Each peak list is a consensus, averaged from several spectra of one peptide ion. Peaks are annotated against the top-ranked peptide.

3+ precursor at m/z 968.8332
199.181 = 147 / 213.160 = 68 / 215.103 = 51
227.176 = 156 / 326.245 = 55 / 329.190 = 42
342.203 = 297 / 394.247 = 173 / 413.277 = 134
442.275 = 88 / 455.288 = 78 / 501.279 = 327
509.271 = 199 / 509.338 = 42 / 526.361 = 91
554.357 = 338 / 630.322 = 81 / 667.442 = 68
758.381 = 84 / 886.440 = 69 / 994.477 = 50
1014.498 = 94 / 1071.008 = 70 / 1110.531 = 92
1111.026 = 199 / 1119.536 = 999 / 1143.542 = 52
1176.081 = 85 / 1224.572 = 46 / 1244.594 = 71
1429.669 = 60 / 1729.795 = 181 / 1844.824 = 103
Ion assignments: [(501.279, "y5"), (630.322, "y6"), (758.381, "y7"), (886.440, "y8"), (1014.498, "y9"), (1143.542, "y10"), (1244.594, "y11"), (1429.669, "y13"), (1729.795, "y15"), (1844.824, "y16"), (1071.008, "y19²⁺"), (1119.536, "y20²⁺"), (1176.081, "y21²⁺"), (227.176, "b2"), (342.203, "b3"), (554.357, "b5"), (667.442, "b6"), (1110.531, "y20-H2O²⁺"), (1111.026, "y20-NH3²⁺"), (199.181, "a2"), (526.361, "a5"), (213.160, "int(VL)"), (215.103, "int(DV)"), (326.245, "int(VLI)"), (394.247, "int(PPAK)"), (509.271, "int(PPAKN[Deamidated])")]
Suggested sequence: ILDVLIPPAKN[Deamidated]NWGQTEQQQEPSAAR
Conf.: 70%
Also possible: ILDVLIPPAKNN[Deamidated]WGQTEQQQEPSAAR (prob. 30%)
The peaks do not settle the modification site.
Protein: ATP-dependent protease ATPase subunit HslU (hslU, P0A6H5)
Organism: Escherichia coli

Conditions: Sample from Escherichia coli. Fragmented by HCD.